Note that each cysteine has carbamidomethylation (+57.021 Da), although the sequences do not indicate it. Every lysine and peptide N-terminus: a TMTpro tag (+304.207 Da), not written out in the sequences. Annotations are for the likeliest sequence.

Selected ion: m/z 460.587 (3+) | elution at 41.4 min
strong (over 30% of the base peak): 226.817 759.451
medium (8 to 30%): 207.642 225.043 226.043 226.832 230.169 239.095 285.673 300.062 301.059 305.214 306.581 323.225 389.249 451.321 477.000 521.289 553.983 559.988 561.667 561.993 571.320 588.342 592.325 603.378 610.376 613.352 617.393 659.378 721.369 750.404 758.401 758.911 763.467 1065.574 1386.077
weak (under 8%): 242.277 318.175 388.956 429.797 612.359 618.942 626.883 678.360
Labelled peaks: y3 = 389.249; y5 = 588.342; y6 = 659.378; b2 = 521.289; b3 = 592.325; b4 = 721.369; y5-NH3 = 571.320; y5-H2O(2+) = 285.673; cleaved tag = 305.214
Proposed sequence: TDAEAQALTR [confident]
Modified residues: only the fixed ones; Molecular formula: C51[13C]7H99N15[15N]2O21; Explained intensity: 21%; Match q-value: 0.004; Protein's organism: Bdellovibrio bacteriovorus

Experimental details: The sample comes from Bdellovibrio bacteriovorus HD100. The sample: strain: HD100 and K-12 MG1655; material: cell pellet; genotype: wild type; medium: Ca/HEPES buffer. enzyme=trypsin. Note that the instrument was Orbitrap Fusion Lumos.